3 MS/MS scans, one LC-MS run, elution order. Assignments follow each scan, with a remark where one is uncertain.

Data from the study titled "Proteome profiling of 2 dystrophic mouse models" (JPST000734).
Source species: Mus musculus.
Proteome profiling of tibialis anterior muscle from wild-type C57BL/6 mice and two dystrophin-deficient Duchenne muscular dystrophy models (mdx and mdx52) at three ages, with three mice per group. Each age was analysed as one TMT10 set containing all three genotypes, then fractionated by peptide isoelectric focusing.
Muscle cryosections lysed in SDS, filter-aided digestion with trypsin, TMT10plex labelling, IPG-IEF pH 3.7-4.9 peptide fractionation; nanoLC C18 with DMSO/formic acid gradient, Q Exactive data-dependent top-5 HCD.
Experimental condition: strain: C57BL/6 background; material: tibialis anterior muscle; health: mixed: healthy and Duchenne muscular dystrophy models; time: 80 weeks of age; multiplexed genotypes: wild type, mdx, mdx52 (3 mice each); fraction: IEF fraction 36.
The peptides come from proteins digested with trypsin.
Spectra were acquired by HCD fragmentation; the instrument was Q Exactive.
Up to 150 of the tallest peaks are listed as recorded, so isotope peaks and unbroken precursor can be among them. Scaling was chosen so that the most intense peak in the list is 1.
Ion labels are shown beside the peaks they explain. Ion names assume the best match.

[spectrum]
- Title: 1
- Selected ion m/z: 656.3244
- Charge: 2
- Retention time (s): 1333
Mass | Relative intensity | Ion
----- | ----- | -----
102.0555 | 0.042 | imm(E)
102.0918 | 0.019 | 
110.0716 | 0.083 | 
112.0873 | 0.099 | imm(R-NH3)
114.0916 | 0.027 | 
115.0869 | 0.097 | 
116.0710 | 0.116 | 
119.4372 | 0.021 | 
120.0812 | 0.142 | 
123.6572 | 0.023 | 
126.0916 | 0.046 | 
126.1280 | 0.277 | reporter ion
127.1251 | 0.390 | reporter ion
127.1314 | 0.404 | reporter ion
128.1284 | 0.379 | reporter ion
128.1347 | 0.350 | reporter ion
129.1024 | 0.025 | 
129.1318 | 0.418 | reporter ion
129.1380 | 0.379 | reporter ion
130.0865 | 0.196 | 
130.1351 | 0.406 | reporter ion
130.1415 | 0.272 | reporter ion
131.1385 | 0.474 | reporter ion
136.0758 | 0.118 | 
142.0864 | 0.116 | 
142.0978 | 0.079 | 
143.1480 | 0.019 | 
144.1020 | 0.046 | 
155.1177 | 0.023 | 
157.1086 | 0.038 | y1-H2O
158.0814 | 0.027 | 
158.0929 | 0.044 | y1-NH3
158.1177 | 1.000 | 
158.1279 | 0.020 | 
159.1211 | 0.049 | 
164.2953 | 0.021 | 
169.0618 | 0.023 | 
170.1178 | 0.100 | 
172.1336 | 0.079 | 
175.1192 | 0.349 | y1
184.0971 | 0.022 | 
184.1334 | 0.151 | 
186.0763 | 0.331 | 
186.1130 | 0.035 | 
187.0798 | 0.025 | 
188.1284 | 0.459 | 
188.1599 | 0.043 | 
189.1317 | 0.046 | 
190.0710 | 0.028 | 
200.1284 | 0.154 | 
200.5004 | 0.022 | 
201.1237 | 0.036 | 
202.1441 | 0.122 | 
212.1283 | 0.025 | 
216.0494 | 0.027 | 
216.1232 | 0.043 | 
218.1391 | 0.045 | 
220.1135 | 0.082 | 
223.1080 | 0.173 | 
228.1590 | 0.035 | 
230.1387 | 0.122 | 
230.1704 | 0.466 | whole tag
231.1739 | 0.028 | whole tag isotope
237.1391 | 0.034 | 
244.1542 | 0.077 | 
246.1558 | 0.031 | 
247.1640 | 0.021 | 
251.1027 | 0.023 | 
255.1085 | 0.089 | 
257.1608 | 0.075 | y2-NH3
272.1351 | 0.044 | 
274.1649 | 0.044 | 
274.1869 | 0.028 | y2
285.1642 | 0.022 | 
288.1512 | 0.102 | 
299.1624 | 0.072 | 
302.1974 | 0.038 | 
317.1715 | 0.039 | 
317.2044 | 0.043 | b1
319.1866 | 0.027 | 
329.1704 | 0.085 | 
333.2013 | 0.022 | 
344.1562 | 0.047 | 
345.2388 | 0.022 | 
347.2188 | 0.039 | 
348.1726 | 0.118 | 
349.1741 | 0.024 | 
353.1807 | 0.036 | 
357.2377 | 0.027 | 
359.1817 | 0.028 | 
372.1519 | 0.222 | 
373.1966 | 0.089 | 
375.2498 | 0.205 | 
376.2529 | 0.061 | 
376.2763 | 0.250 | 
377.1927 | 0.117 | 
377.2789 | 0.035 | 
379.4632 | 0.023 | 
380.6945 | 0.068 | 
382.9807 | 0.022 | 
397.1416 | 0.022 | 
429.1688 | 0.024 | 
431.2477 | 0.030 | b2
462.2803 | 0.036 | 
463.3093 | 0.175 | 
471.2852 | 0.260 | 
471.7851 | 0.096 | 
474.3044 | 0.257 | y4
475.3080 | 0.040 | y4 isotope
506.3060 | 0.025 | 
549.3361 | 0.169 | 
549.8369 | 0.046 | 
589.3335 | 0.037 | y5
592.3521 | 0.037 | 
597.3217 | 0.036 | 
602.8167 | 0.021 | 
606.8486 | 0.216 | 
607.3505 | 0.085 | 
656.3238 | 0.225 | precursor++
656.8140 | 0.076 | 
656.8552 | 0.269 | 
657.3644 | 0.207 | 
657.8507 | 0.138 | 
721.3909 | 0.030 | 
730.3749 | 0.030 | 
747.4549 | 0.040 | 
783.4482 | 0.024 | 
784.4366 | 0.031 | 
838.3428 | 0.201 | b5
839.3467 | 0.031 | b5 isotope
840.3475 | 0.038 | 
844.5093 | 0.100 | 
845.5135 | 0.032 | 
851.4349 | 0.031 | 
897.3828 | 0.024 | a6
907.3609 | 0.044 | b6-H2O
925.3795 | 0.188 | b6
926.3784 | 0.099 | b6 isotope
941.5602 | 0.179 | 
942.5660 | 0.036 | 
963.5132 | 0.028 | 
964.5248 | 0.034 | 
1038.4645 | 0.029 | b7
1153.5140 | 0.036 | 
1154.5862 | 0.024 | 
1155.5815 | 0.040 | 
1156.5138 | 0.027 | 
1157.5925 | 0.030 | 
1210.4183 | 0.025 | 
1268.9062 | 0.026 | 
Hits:
- (tmt)-SNM(diox)EDSIVR: possible
Precursor neutral mass: 1310.634 Da

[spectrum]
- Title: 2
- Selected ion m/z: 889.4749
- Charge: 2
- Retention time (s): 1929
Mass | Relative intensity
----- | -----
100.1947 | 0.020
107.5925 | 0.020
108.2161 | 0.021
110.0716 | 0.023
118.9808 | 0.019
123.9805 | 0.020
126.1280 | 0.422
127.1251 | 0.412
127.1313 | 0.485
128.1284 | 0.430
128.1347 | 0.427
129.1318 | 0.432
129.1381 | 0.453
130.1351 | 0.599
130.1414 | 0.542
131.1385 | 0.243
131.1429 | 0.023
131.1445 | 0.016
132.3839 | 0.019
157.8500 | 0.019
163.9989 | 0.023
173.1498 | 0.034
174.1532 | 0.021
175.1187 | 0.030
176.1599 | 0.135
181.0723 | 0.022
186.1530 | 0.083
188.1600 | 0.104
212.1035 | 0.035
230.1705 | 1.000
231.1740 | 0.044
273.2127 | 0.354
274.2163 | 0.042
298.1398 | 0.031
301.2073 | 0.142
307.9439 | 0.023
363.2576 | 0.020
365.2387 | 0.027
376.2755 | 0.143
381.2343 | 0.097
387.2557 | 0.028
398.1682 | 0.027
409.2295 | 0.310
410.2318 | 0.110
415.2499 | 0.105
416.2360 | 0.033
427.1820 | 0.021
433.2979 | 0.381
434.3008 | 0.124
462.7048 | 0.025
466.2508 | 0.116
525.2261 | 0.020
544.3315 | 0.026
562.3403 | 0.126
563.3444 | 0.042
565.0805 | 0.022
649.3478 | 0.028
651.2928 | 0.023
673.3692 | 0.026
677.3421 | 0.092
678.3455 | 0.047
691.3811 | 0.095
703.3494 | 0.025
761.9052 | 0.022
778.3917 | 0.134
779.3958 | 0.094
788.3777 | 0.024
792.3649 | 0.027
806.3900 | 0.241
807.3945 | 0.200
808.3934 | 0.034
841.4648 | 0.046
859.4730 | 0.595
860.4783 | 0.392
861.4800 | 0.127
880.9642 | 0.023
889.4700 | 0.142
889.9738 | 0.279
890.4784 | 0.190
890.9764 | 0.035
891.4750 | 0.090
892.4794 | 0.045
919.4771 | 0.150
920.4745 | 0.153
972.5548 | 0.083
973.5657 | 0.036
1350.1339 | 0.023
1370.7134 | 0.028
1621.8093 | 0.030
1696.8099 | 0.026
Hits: no peptide assigned
Precursor neutral mass: 1776.935 Da

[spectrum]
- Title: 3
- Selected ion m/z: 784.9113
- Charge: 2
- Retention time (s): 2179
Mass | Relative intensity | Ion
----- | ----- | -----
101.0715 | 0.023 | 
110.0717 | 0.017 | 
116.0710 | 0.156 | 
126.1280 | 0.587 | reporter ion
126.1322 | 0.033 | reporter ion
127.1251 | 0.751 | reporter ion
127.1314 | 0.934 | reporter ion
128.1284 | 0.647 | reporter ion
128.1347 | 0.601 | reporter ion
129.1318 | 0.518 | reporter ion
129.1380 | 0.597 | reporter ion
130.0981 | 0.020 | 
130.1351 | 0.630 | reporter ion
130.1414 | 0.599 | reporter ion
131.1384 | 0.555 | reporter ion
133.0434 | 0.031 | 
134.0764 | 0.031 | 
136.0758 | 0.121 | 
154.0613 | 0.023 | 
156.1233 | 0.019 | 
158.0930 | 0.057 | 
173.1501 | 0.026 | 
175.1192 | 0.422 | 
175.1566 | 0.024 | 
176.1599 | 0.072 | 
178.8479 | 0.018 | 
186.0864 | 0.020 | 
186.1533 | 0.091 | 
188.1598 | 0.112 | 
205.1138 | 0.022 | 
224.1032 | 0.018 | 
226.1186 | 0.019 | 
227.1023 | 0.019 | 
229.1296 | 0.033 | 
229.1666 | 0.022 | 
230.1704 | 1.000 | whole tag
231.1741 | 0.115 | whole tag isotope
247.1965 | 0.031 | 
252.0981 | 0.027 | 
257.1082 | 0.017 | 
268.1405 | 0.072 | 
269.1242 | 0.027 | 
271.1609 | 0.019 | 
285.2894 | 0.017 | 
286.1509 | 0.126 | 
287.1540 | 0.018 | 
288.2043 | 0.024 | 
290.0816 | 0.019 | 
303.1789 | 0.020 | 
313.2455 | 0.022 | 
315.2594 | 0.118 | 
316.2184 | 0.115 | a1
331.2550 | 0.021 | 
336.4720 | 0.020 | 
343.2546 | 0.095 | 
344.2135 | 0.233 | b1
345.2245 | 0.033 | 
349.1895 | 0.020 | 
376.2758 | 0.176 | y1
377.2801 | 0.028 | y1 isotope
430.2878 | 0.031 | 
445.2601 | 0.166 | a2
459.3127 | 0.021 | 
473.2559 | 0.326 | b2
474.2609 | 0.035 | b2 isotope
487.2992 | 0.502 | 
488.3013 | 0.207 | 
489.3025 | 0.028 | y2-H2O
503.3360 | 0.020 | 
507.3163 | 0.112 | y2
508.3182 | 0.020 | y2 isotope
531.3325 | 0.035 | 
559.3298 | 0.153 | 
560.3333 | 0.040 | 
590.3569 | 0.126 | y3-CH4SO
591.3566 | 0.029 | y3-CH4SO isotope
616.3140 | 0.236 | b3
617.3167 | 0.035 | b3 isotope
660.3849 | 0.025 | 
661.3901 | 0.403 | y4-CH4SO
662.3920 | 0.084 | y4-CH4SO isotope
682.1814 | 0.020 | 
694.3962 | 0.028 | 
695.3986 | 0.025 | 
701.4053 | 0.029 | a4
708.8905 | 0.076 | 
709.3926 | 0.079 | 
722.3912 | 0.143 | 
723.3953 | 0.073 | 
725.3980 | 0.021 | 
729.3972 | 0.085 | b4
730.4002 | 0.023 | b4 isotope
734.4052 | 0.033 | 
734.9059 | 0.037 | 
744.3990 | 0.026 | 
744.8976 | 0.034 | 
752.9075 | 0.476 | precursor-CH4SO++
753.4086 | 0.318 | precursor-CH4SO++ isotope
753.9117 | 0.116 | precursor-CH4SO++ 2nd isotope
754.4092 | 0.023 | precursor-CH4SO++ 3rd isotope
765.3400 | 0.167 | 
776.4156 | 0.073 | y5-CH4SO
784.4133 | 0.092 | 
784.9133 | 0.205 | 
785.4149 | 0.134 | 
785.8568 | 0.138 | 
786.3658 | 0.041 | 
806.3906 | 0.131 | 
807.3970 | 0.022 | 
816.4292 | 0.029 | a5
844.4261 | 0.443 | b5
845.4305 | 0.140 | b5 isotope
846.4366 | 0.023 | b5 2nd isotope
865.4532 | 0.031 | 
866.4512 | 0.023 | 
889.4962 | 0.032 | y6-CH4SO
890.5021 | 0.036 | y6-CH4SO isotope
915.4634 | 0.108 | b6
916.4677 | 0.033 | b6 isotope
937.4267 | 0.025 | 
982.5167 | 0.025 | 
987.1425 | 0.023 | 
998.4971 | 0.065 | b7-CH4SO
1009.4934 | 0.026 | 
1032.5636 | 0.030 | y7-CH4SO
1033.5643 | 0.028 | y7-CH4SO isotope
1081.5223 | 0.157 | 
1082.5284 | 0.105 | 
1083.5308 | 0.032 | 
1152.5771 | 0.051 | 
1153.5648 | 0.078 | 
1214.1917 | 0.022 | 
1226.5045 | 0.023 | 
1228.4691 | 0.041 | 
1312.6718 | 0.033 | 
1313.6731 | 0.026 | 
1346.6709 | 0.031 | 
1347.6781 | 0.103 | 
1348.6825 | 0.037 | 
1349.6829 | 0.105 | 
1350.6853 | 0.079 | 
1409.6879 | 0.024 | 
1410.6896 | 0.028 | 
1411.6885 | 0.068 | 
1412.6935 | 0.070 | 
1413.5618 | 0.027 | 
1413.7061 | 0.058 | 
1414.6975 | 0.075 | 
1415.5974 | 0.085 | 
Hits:
- (tmt)-NEE(me)LDAM(ox)MK(tmt): probable
Elemental formula: C60[13C]8H115N13[15N]2O22S2; Mass error: +5.7 ppm; Backbone bonds with an ion: 8 of 8; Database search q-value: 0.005; Precursor neutral mass: 1567.808 Da